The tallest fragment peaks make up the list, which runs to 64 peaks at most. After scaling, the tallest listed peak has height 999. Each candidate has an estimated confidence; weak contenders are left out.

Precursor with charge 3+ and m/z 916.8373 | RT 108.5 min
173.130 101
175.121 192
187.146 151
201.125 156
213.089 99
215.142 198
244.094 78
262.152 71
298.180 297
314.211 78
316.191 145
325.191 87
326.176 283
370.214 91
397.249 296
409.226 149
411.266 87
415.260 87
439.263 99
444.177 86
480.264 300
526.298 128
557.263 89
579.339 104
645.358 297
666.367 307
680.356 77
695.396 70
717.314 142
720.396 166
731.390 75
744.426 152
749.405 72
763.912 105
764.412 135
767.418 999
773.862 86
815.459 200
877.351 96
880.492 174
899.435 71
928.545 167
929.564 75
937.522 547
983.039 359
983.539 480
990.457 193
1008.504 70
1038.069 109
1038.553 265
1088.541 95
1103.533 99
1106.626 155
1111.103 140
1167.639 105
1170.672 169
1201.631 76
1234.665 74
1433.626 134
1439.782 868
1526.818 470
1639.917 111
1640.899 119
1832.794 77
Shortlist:
- TLTVLGAQPDLLSPGDLELAVGHLYR (prob. 99%)
Elemental formula: C124H202N32O38 | Calculated monoisotopic mass: 2747.4858 Da | Error: +1.6 ppm | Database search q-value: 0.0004 | Observed mass: 2747.490 Da | Residues whose order the peaks leave open: T1-L2, G6-Q8, P9-L11, P14-D16, L17-E18, G22-Y25
What each peak is: 175.121 -> y1+ | 645.358 -> y5+ | 744.426 -> y6+ | 815.459 -> y7+ | 928.545 -> y8+ | 1170.672 -> y10+ | 1439.782 -> y13+ | 720.396 -> y13++ | 1526.818 -> y14+ | 763.912 -> y14++ | 1639.917 -> y15+ | 983.039 -> y18++ | 1111.103 -> y21++ | 1167.639 -> y22++ | 215.142 -> b2+ | 316.191 -> b3+ | 415.260 -> b4+ | 1038.069 -> y19-H2O++ | 1038.553 -> y19-NH3++ | 298.180 -> b3-H2O+ | 397.249 -> b4-H2O+ | 187.146 -> a2+ | 173.130 -> TV-CO internal | 201.125 -> TV internal | 213.089 -> PD internal | 314.211 -> LTV internal | 326.176 -> PDL internal | 370.214 -> LGAQ internal | 411.266 -> LLSP internal | 439.263 -> PDLL internal | 764.412 -> y14++ isotope | 983.539 -> y18++ isotope

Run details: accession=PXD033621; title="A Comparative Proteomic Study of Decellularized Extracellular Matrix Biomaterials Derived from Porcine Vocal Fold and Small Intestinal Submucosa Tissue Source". The sample comes from Sus scrofa. Recorded for this sample: material: small intestinal submucosa; treatment: decellularized (commercial). Protease for the digest: trypsin. The data come from Orbitrap Fusion.